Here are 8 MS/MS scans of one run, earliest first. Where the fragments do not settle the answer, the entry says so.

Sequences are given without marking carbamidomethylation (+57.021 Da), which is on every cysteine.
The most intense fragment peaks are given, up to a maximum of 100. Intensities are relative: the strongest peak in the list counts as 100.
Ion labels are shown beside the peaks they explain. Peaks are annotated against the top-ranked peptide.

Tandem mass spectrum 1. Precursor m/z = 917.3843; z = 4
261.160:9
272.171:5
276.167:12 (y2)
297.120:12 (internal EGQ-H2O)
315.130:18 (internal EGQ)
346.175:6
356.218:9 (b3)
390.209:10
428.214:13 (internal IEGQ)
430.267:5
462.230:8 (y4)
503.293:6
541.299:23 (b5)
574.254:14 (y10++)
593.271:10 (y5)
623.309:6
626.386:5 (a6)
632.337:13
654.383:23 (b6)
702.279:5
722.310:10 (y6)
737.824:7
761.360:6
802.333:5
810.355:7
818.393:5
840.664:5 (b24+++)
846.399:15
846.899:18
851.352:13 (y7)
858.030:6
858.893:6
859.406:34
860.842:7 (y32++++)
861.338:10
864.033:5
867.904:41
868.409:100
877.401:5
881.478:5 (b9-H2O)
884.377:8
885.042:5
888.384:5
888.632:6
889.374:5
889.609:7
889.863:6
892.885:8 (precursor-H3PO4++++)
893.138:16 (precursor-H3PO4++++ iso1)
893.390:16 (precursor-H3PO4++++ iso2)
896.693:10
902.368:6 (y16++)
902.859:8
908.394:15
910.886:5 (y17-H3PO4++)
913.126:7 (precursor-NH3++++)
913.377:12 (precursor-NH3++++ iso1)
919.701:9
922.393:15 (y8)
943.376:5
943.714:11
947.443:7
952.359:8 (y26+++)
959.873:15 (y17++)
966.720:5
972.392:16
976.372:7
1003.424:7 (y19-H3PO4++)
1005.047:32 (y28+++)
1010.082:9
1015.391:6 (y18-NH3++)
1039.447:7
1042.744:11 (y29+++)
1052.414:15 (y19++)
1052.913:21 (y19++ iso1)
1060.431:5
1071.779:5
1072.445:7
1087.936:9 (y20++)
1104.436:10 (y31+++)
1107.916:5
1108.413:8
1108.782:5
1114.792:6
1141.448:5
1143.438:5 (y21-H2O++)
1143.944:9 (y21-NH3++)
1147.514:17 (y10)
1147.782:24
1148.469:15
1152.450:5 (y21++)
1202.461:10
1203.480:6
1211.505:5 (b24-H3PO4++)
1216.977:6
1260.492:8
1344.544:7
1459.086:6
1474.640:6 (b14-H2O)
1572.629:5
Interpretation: LIEGQISASPAS(+79.97)EEAGQN(+0.98)GHHAS(+79.97)SPQAEEMGETR
Conf.: 90%
Precursor error: +2.8 ppm
Matched intensity: 43%
Precursor neutral mass: 3665.508 Da
Order not fixed by the main ion series: G4-Q5, S7-A8, S9-E13, G16-Q17, G19-S24, P25-Q26, G31-E32, T33-R34

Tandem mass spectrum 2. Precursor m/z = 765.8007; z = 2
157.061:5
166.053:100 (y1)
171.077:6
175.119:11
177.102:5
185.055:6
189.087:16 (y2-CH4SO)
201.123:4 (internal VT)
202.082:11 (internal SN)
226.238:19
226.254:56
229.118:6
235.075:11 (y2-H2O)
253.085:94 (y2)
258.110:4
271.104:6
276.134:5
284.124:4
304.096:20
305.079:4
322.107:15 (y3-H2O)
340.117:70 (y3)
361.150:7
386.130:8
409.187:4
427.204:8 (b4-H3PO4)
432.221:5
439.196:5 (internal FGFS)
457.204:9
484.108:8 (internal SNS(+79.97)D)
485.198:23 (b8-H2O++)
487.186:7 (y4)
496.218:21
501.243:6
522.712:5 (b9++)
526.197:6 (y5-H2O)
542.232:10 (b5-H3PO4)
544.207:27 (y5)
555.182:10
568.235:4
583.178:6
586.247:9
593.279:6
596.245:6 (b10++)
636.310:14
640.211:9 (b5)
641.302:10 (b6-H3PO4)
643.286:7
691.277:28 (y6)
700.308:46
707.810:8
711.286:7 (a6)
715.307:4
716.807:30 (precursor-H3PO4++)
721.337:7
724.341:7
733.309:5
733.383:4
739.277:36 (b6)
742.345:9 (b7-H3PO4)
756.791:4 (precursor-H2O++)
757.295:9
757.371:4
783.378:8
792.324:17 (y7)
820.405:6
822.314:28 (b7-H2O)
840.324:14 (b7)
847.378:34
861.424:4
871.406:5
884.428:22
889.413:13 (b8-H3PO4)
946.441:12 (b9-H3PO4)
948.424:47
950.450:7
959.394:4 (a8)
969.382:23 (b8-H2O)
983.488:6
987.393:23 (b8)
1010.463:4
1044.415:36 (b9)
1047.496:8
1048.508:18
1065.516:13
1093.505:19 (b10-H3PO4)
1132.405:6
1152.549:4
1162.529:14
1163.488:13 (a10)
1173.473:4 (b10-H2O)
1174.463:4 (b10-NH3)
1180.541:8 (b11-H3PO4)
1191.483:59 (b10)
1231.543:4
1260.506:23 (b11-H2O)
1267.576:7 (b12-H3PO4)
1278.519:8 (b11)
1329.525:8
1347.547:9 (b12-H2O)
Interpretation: RSNS(+79.97)DVTFGFSSM(+15.99)
Conf.: 65%
Other possibilities: RS(+79.97)NSDVTFGFSSM(+15.99), probability 30%
Positional isomers that this scan does not fully resolve.
Precursor neutral mass: 1529.587 Da

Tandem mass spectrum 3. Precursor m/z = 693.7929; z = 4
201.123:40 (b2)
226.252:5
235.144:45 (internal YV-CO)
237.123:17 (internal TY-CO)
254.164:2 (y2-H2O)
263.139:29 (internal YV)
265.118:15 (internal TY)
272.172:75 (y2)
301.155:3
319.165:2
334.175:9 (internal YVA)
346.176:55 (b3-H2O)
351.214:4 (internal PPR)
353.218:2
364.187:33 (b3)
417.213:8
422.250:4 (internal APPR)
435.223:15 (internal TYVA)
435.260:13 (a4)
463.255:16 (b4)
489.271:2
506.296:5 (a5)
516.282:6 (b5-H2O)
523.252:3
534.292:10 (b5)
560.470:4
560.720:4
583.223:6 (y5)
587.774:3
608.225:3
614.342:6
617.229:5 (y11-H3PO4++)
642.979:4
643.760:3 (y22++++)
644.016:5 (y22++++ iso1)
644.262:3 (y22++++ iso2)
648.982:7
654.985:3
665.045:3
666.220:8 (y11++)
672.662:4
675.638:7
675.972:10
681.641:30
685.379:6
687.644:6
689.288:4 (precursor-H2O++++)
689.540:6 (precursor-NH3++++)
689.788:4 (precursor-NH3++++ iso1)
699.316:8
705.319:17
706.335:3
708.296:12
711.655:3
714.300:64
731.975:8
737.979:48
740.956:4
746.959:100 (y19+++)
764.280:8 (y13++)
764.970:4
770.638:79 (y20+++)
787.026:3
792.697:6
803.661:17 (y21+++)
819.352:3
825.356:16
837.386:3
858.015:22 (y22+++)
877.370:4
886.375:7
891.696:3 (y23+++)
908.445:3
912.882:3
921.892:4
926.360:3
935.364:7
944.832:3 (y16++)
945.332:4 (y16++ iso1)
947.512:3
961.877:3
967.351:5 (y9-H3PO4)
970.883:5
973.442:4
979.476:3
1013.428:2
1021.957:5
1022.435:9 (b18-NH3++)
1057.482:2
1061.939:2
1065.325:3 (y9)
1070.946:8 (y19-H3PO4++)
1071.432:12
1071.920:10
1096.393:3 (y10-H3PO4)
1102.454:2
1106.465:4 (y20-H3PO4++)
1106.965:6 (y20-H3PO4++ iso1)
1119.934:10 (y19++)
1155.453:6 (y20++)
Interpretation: VTYVAPPRPPS(+79.97)PVHEGS(+79.97)EEGSS(+79.97)PR
Conf.: 85%
Other possibilities: VTYVAPPRPPS(+79.97)PVHEGS(+79.97)EEGS(+79.97)SPR, probability 10%
Positional isomers that this scan does not fully resolve.
Precursor error: +1.1 ppm
Matched intensity: 64%
Precursor neutral mass: 2771.142 Da
Order not fixed by the main ion series: P6-R8, P9-S11, P12-V13, H14-E15, G16-E19, G20-S22, P23-R24

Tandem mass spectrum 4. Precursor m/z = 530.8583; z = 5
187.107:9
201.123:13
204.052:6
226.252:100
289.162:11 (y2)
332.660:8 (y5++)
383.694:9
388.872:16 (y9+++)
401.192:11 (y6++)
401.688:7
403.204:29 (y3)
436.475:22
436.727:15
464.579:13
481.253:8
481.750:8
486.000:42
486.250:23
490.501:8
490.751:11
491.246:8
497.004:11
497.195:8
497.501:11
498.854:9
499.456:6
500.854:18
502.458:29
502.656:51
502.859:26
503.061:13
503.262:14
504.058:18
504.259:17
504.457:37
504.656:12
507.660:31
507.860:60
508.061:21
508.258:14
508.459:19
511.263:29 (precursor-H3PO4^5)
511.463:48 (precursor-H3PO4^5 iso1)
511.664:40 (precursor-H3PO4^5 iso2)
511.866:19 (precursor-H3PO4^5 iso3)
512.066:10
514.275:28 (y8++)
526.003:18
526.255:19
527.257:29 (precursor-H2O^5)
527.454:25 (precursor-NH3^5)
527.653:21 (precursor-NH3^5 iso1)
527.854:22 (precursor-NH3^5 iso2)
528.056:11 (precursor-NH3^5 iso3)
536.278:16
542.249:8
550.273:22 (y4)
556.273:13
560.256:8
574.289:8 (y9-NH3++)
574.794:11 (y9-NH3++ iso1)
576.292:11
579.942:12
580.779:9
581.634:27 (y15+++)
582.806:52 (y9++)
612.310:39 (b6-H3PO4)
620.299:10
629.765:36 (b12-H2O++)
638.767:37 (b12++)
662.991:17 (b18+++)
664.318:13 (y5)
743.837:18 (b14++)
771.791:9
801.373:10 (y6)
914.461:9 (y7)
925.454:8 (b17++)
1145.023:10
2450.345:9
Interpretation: SS(+79.97)RPTTPTHGSSPIHLLHNFNNR
Conf.: 25%
Other possibilities: S(+79.97)SRPTTPTHGSSPIHLLHNFNNR, probability 25%; SSRPTT(+79.97)PTHGSSPIHLLHNFNNR, probability 20%; SSRPT(+79.97)TPTHGSSPIHLLHNFNNR, probability 15%
Positional isomers that this scan does not fully resolve.
Precursor neutral mass: 2649.255 Da

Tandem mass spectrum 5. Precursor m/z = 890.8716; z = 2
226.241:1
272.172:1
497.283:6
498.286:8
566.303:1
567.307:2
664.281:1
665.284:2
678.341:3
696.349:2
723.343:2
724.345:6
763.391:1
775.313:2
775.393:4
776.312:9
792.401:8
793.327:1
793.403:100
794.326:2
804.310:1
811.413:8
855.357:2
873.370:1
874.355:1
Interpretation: unknown
Precursor neutral mass: 1779.729 Da

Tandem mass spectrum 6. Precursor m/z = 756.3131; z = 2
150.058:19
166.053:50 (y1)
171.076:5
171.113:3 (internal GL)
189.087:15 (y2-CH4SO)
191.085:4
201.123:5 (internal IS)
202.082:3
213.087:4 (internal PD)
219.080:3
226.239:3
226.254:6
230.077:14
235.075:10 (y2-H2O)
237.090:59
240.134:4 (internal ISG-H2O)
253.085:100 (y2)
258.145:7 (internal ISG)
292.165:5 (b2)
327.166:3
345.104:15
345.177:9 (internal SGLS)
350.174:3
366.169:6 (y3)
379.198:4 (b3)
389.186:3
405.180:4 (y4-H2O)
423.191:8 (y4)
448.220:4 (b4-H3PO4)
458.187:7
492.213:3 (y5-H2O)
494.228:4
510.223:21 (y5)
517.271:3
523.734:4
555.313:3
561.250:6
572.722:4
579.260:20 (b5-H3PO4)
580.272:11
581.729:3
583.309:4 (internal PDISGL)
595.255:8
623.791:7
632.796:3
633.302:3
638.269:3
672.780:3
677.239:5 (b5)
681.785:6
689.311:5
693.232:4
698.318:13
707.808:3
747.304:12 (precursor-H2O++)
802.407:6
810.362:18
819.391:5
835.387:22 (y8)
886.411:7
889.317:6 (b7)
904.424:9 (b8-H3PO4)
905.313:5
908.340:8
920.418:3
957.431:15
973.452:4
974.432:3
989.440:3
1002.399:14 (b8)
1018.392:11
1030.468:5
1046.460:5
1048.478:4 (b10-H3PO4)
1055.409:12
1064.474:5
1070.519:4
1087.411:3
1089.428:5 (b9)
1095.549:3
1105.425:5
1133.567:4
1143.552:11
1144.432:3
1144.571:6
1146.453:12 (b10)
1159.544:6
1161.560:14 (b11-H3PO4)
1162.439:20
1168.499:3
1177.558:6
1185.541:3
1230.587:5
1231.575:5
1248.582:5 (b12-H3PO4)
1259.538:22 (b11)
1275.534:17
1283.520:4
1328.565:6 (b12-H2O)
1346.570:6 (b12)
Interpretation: KYSS(+79.97)MPDISGLSM(+15.99)
Conf.: 95%
Other possibilities: KYS(+79.97)SMPDISGLSM(+15.99), probability 5%
Positional isomers that this scan does not fully resolve.
Precursor error: +2.1 ppm
Matched intensity: 48%
Precursor neutral mass: 1510.612 Da
Cleavage: one end was not made by the enzyme
Order not fixed by the main ion series: K1-Y2, S4-M5, P6-D7

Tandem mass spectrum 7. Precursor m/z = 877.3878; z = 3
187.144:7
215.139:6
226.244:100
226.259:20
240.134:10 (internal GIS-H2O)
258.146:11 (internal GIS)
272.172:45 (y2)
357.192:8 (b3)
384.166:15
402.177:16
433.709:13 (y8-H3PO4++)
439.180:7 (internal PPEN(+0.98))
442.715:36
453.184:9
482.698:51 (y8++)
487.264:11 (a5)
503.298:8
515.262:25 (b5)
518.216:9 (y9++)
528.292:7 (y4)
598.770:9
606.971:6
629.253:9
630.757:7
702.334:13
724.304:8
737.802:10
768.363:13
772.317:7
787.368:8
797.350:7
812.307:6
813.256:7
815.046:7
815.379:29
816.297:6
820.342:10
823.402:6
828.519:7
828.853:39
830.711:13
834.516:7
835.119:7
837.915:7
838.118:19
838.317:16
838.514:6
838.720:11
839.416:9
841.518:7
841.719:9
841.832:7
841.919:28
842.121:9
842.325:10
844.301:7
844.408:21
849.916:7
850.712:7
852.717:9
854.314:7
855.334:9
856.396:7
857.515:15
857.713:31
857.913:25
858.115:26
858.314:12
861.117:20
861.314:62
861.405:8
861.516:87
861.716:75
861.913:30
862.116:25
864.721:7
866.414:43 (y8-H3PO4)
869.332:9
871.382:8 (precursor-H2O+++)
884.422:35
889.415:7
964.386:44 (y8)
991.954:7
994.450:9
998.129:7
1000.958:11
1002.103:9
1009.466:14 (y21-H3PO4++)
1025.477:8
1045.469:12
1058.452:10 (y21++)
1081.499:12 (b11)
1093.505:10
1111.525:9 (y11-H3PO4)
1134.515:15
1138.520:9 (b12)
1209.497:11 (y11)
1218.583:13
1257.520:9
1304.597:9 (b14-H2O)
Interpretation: WGISAPPEN(+0.98)GAGPSVSSAPGS(+79.97)DQQPR
Conf.: 80%
Precursor neutral mass: 2629.142 Da

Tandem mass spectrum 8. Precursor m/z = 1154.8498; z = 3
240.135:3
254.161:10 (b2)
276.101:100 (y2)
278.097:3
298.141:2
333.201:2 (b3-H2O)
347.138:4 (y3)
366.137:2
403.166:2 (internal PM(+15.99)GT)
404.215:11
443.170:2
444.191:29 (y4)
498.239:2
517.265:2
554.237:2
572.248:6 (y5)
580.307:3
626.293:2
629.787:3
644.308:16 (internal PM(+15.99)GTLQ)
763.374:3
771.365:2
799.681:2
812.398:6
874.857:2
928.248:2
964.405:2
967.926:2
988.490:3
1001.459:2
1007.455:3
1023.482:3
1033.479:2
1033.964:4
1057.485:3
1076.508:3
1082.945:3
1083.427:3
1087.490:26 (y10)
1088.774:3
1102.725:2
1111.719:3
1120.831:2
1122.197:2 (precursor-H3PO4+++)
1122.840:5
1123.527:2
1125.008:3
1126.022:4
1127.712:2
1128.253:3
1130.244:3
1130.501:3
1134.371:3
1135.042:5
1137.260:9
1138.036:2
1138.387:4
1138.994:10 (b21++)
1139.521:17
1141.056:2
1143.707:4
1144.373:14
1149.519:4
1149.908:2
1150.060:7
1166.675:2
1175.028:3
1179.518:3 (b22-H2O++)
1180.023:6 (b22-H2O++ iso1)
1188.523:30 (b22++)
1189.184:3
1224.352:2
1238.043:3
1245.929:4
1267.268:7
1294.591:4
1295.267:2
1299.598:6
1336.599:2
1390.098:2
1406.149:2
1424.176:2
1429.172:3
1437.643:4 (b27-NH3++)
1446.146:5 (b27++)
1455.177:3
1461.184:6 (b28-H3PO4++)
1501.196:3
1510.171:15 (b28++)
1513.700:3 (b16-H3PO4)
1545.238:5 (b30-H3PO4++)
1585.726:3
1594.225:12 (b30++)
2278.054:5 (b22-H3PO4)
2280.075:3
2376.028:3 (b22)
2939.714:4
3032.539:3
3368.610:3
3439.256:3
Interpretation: RPPGGSPTYSTGSQS(+79.97)AHWDNIVPM(+15.99)GTLQPAPC
Conf.: 25%
Other possibilities: RPPGGS(+79.97)PTYSTGSQSAHWDNIVPM(+15.99)GTLQPAPC, probability 25%; RPPGGSPTYS(+79.97)TGSQSAHWDNIVPM(+15.99)GTLQPAPC, probability 15%; RPPGGSPTYSTGS(+79.97)QSAHWDNIVPM(+15.99)GTLQPAPC, probability 15%
Positional isomers that this scan does not fully resolve.
Precursor neutral mass: 3461.528 Da

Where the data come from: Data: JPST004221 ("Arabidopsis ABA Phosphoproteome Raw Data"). The sample was sourced from Arabidopsis thaliana. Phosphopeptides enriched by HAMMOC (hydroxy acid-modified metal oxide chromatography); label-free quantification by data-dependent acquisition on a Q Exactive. The sample: strain: Col-0; genotype: wild type; material: root; treatment: abscisic acid (ABA); dose: 50 µM; time: 0 min; extract: phosphopeptide enrichment (HAMMOC). Cleavage enzyme: trypsin. Spectra were recorded on Q Exactive using HCD fragmentation.